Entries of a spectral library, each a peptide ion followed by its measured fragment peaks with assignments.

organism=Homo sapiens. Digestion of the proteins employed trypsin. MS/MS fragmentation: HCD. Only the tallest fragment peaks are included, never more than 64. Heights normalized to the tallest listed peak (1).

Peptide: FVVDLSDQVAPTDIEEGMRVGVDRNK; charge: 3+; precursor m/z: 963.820
#1 120.081	0.447 "Imm-F"
#2 129.102	0.095 "y1-H2O"
#3 136.076	0.085
#4 147.113	0.135 "y1"
#5 186.088	0.144
#6 201.123	0.146 "internal LS"
#7 219.149	0.691 "a2"
#8 227.103	0.091
#9 229.117	0.108 "internal DL"
#10 244.166	0.201
#11 247.144	0.812 "b2"
#12 257.124	0.107
#13 328.186	0.093 "internal VDL"
#14 329.128	0.088
#15 341.147	0.090
#16 346.213	0.102 "b3"
#17 376.186	0.096
#18 417.258	0.197 "y3"
#19 428.196	0.080
#20 461.239	0.320 "b4"
#21 469.207	0.084
#22 475.255	0.181
#23 496.252	0.097
#24 514.264	0.092
#25 546.329	0.093 "a5"
#26 574.325	0.080 "b5"
#27 613.336	0.135 "y5-H2O"
#28 637.294	0.122
#29 751.892	0.181 "y13^2"
#30 752.393	0.183 "y13^2+i"
#31 757.364	0.085
#32 766.334	0.095
#33 824.793	0.161
#34 835.403	0.165
#35 844.408	0.086
#36 868.415	0.081
#37 880.428	0.118
#38 899.944	0.096 "y16-NH3^2"
#39 905.433	0.103
#40 908.456	0.675 "y16^2"
#41 935.465	0.094 "y17-NH3^2"
#42 943.975	1.000 "y17^2"
#43 958.476	0.110
#44 958.829	0.128
#45 993.508	0.383 "y18^2"
#46 1003.487	0.081
#47 1024.499	0.174
#48 1049.018	0.257 "y19-NH3^2"
#49 1057.535	0.292 "y19^2"
#50 1058.042	0.413 "y19^2+i"
#51 1097.562	0.300
#52 1106.543	0.124 "y20-NH3^2"
#53 1115.048	0.269 "y20^2"
#54 1150.070	0.106
#55 1158.567	0.666 "y21^2"
#56 1215.112	0.133 "y22^2"
#57 1215.615	0.286 "y22^2+i"
#58 1242.608	0.135
#59 1272.624	0.322
#60 1302.146	0.191
#61 1322.168	0.198 "y24^2"
#62 1322.660	0.380 "y24^2+i"
#63 1669.798	0.103
#64 1670.770	0.098
Assignment confidence: 0.99

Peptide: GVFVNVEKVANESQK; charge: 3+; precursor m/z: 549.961
#1 101.071	0.036 "Imm-Q"
#2 102.055	0.048 "Imm-E"
#3 110.071	0.035
#4 120.081	0.641 "Imm-F"
#5 129.102	1.000 "a2"
#6 130.086	0.076 "y1-NH3"
#7 133.043	0.033
#8 136.076	0.059
#9 141.102	0.019
#10 147.113	0.134 "y1"
#11 155.082	0.058
#12 157.097	0.099 "b2"
#13 157.134	0.030
#14 159.077	0.029
#15 169.098	0.026
#16 171.113	0.018 "internal VA"
#17 173.128	0.034
#18 175.119	0.090
#19 177.102	0.059
#20 183.077	0.019
#21 186.124	0.205 "internal VN-CO"
#22 197.128	0.031
#23 199.181	0.018
#24 201.124	0.065
#25 214.118	0.109 "internal VN"
#26 215.140	0.039
#27 219.149	0.214 "internal VF-CO"
#28 221.085	0.035
#29 225.043	0.019
#30 239.095	0.074
#31 240.134	0.061
#32 247.144	0.063 "internal VF"
#33 258.145	0.068 "y2-NH3"
#34 268.164	0.019
#35 272.172	0.091
#36 281.198	0.032
#37 295.103	0.018
#38 299.062	0.036
#39 299.207	0.038 "internal KVA"
#40 304.165	0.059 "b3"
#41 305.182	0.034
#42 343.162	0.041 "internal NVE"
#43 361.188	0.093 "internal FVN"
#44 362.203	0.056 "y3"
#45 369.123	0.038
#46 516.278	0.111
#47 516.768	0.035 "y9^2"
#48 546.788	0.079
#49 566.810	0.041
#50 571.991	0.032
#51 605.290	0.041 "y5"
#52 623.324	0.171 "y11^2"
#53 672.860	0.059 "y12^2"
#54 676.325	0.133 "y6"
#55 676.877	0.067
#56 724.391	0.033
#57 733.418	0.081
#58 746.391	0.113 "y13^2"
#59 775.394	0.135 "y7"
#60 837.485	0.064
#61 903.490	0.087 "y8"
#62 950.573	0.058
#63 1032.535	0.088 "y9"
#64 1245.637	0.036 "y11"
Assignment confidence: 0.99